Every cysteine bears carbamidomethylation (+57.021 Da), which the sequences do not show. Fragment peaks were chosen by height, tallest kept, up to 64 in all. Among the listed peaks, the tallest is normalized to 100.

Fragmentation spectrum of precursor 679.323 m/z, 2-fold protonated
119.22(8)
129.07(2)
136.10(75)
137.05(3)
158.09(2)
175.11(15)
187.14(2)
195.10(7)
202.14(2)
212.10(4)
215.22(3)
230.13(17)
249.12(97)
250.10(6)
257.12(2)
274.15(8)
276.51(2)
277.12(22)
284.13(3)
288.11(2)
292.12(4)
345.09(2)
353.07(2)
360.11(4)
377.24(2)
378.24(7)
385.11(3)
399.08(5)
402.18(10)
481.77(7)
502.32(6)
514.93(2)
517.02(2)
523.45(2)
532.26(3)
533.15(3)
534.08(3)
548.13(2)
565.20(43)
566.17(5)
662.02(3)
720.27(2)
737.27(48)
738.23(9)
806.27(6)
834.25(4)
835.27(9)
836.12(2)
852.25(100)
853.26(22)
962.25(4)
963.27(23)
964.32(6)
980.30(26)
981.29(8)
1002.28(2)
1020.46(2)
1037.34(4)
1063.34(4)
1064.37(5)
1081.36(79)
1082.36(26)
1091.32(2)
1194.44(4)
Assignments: y(1)-NH3 (158.09) | y(1) (175.11) | a(2) (249.12) | y(2)-NH3 (257.12) | y(2) (274.15) | b(2) (277.12) | b(3)-H2O (360.11) | b(3) (378.24) | y(3)-NH3 (385.11) | y(3) (402.18) | y(4)-NH3 (548.13) | y(4) (565.20) | y(4) iso1 (566.17) | y(6)-NH3 (720.27) | y(6) (737.27) | y(6) iso1 (738.23) | y(7)-H2O (834.25) | y(7)-NH3 (835.27) | y(7)-NH3 iso1 (836.12) | y(7) (852.25) | y(7) iso1 (853.26) | y(8)-H2O (962.25) | y(8)-NH3 (963.27) | y(8)-NH3 iso1 (964.32) | y(8) (980.30) | y(8) iso1 (981.29) | y(9)-H2O (1063.34) | y(9)-NH3 (1064.37) | y(9) (1081.36) | y(9) iso1 (1082.36) | y(10) (1194.44)
Proposed sequence: YITQN[Deamidated]GDYQVR - 0.99
PTMs: deamidation on N5; Elemental formula: C59H88N16O21; Share of listed intensity explained: 75%; Observed mass: 1356.631 Da; Stretches of unproven order: G6-D7

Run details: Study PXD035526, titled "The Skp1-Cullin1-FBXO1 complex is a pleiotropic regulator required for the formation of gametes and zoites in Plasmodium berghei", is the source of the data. Biological source: Plasmodium berghei anka. Low-resolution MS/MS; allow 0.5 m/z on fragment masses.